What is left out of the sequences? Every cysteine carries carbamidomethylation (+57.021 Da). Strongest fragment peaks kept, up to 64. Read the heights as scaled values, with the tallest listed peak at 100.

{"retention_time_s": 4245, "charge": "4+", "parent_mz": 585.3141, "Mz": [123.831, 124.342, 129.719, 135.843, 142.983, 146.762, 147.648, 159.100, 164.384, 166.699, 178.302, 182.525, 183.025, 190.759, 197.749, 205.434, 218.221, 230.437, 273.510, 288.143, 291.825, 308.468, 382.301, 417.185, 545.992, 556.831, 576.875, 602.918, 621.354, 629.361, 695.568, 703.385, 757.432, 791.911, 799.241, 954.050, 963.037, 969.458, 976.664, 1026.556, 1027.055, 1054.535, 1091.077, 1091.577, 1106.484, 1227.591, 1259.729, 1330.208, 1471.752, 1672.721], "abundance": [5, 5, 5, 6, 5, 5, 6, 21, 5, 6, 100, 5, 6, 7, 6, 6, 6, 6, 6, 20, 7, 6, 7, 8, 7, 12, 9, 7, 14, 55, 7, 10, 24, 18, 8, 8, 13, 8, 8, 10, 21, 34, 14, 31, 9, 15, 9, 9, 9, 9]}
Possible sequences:
1. ELEVM(ox)TAKYEGAKVKVLEER, probability 0.90
Mods: oxidation on M5
Formula: C102H172N26O34S
Matched intensity: 32%
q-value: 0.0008
Protein's organism: Homo sapiens
Measured neutral mass: 2337.227 Da
Residues the ladder does not order: E1-Y9, G11-V14, K15-L17
Fragment annotation: 159.100 is z1 | 288.143 is z2 | 417.185 is z3 | 556.831 is z10++ | 621.354 is z11++ | 757.432 is z6 | 791.911 is c14++ | 1026.556 is c18++ | 1027.055 is c18++ M+1 | 1091.077 is c19++ | 1091.577 is c19++ M+1 | 1227.591 is c10

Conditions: This one is from Homo sapiens. Experimental condition: strain: U2OS; material: cells; genotype: HPF1 knockout; treatment: hydrogen peroxide; dose: 2 mM; time: 10 min; extract: nuclear soluble fraction, mono-ADP-ribose peptide enrichment. Digestion protease: trypsin. Tandem mass spectra were obtained on Orbitrap Fusion Lumos by means of ETD fragmentation.